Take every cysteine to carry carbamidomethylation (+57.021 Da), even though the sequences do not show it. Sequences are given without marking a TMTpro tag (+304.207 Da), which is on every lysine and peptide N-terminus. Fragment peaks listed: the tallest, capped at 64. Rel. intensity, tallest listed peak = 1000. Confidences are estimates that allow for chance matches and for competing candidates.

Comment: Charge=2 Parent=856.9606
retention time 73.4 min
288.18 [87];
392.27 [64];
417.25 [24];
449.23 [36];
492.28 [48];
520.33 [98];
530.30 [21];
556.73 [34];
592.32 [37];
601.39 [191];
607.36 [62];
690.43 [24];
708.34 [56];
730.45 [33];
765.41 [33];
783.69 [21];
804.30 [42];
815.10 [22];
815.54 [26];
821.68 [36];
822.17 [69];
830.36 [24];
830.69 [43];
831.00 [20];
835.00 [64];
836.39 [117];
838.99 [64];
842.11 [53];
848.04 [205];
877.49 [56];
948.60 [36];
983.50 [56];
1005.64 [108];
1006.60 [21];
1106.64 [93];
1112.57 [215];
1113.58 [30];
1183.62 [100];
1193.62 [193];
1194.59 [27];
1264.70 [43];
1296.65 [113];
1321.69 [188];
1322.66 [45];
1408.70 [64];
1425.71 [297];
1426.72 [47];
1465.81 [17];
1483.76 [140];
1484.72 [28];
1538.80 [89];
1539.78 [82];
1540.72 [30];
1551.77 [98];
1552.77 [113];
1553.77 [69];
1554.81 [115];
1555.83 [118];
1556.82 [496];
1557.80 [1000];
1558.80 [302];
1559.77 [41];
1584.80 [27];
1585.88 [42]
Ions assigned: 288.18 = y2 | 417.25 = y3 | 530.30 = y4 | 601.39 = y5 | 730.45 = y6 | 877.49 = y7 | 948.60 = y8 | 1005.64 = y9 | 1106.64 = y10 | 1193.62 = y11 | 1264.70 = y12 | 1321.69 = y13 | 392.27 = b1 | 449.23 = b2 | 520.33 = b3 | 607.36 = b4 | 708.34 = b5 | 765.41 = b6 | 836.39 = b7 | 983.50 = b8 | 1112.57 = b9 | 1183.62 = b10 | 1296.65 = b11 | 1425.71 = b12 | 1538.80 = b13 | 690.43 = b5-H2O | 1408.70 = b12-NH3 | 492.28 = a3 | 848.04 = parent-H2O 2+ | 1006.60 = y9 M+1 | 1113.58 = b9 M+1 | 1194.59 = y11 M+1 | 1322.66 = y13 M+1 | 1426.72 = b12 M+1 | 1539.78 = b13 M+1
Proposed sequence: SGASTGAFEAIELR
Match confidence: firm, 99%
Molecular formula: C68[13C]7H122N18[15N]2O25; Share of listed intensity explained: 48%; Neutral mass: 1711.907 Da; Termini: one end was not made by the enzyme; Stretches of unproven order: none

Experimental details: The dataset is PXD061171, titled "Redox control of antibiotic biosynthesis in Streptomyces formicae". The biological material was derived from Streptomyces formicae. The sample: material: whole-cell biomass; medium: SFM agar; time: 5 days growth. Enzyme used for proteolysis: trypsin. For these measurements the instrument was Orbitrap Eclipse and fragmentation was done by CID. Expect fragment mass errors of up to 0.5 m/z.